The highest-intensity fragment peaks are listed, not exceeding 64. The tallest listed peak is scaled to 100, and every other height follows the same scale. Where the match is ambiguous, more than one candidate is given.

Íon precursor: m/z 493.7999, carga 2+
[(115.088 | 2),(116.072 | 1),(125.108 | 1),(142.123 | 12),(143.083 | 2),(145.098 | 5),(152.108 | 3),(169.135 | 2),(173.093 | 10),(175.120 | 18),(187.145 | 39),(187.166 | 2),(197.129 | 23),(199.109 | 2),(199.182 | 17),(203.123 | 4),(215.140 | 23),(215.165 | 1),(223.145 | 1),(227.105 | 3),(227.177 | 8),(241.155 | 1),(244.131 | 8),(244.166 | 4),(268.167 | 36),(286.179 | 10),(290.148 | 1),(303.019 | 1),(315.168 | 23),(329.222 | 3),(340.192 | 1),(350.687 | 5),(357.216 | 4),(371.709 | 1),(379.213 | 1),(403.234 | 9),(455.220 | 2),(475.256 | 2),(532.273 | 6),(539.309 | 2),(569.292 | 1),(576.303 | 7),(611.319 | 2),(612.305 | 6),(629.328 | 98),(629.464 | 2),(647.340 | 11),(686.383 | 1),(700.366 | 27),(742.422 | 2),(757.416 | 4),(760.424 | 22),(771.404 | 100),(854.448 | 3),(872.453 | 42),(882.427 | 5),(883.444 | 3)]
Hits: {"LIIATGSSPK": "98%"}
Mods: none | Precursor mass error: +4.5 ppm
Peak assignments: 199.182 a2; 227.177 b2; 244.166 y2; 315.168 y7-H2O++; 371.709 y8-H2O++; 475.256 y5; 576.303 y6; 629.328 y7-H2O; 647.340 y7; 742.422 y8-H2O; 760.424 y8
Another precursor seems to contribute: ITAAPELDR (2+, m/z 493.27): 175.120 y1; 215.140 b2; 286.179 b3; 290.148 y2; 357.216 b4; 403.234 y3; 532.273 y4; 700.366 y6; 771.404 y7; 872.453 y8

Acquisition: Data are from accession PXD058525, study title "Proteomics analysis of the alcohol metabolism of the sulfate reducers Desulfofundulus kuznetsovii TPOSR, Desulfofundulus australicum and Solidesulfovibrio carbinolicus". The sample: material: cells; genotype: wild type; treatment: electron donor: ethanol; dose: 20 mM; medium: sulfate basal medium with cobalt and vitamin B12; time: mid-exponential phase. Peptides were generated by digestion with trypsin. Precursors were fragmented using HCD; instrument: Orbitrap Exploris 480.